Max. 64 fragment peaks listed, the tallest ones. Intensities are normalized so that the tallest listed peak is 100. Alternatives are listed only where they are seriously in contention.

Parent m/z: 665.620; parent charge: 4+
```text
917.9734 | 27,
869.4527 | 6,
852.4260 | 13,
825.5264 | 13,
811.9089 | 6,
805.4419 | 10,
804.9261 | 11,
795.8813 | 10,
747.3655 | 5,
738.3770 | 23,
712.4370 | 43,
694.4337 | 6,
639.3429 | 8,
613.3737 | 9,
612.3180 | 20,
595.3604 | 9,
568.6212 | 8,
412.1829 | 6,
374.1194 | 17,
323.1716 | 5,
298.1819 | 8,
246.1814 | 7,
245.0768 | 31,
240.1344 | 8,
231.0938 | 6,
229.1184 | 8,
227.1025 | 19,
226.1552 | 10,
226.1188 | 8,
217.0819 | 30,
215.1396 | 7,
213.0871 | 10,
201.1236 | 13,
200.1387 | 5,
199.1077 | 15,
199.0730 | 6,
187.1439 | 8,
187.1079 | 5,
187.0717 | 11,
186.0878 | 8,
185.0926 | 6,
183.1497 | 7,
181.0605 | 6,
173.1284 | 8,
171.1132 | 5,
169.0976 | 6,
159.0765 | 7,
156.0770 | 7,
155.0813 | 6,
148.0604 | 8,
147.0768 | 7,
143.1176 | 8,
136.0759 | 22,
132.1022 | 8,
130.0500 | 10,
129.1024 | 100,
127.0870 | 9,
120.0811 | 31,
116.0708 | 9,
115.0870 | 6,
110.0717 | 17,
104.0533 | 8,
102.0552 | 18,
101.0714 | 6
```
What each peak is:
| m/z | ion |
|---|---|
| 132.1022 | y1 |
| 187.1439 | y3 2+ |
| 804.9261 | y14 2+ |
| 869.4527 | y15 2+ |
| 917.9734 | y16 2+ |
| 612.3180 | y16 3+ |
| 613.3737 | b6 |
| 712.4370 | b7 |
| 825.5264 | b8 |
| 595.3604 | b6-H2O |
| 298.1819 | b6-H2O 2+ |
| 412.1829 | PEGQ internal |
| 101.0714 | imm(Q) |
| 102.0552 | imm(E) |
| 104.0533 | imm(M) |
| 120.0811 | imm(F) |
Possible sequences:
1. KVLNASVIPEGQFMDNKKASEKLL - 90%
Modifications: none
Molecular formula: C118H199N31O36S
Calculated mass: 2658.4415 Da
Matched intensity: 29%
Backbone bonds with an ion: 7 of 23
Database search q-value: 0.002
Precursor neutral mass: 2658.451 Da
Residues the ladder does not order: K1-S6, G11-E21, K22-L23

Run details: Species: Siniperca chuatsi. Conditions of this sample: material: fermented fish (Chouguiyu); treatment: spontaneous fermentation; time: 8 days fermentation; extract: peptide extract (0.01 M HCl, ethanol deproteinised). The samples were not digested with a protease. These are HCD spectra acquired on Q Exactive HF.